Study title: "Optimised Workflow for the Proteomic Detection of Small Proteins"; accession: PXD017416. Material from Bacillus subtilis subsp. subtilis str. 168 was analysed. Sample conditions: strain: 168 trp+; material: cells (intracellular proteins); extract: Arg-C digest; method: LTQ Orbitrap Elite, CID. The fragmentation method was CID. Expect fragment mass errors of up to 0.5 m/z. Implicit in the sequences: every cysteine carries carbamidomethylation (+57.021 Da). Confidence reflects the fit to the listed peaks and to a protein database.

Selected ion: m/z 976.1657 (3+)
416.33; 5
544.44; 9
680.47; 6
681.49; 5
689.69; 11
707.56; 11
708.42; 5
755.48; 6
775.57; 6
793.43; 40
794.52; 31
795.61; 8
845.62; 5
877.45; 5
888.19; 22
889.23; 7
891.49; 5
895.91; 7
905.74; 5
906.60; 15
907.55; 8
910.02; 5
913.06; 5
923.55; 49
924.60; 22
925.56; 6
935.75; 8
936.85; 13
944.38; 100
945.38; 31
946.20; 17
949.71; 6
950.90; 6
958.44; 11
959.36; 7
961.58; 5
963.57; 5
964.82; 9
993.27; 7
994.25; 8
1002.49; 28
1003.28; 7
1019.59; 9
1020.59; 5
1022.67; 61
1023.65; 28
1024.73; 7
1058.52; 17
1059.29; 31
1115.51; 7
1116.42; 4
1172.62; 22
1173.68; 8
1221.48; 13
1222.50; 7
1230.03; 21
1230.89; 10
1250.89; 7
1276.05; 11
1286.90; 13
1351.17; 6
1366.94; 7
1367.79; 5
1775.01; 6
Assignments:
y4: 416.33
y5 +Q: 544.44
y6 +Y: 707.56
y7 +S: 794.52
y8 +E: 923.55
y9 +V: 1022.67
y12 2+ +KNI: 689.69
y15 +SYF: 1775.01
y15 2+: 888.19
y21 2+: 1230.03
b13 2+: 775.57
y16-H2O 2+: 936.85
y17-H2O 2+: 993.27
b7-H2O: 793.43
b8-H2O: 906.60
b9-H2O: 1019.59
b16-H2O 2+: 944.38
b17 2+ or y17 2+: 1002.49
b22-H2O 2+ or b22-NH3 2+: 1276.05
y6 isotope: 708.42
y7 isotope: 795.61
y9 isotope: 1023.65
Top candidate: EPELDNLLLDSYFKNIVESYQGALR
Confidence: confident, 99%
Alternative assignments: none in contention
Modified residues: none; Calculated monoisotopic mass: 2925.4760 Da; Protein: 6-phosphogluconate dehydrogenase, NADP(+)-dependent, decarboxylating (gndA, P80859); Location: 382-406; Observed mass: 2925.475 Da; Stretches of unproven order: E1-L4, D5-D10, S11-F13, K14-I16, G22-R25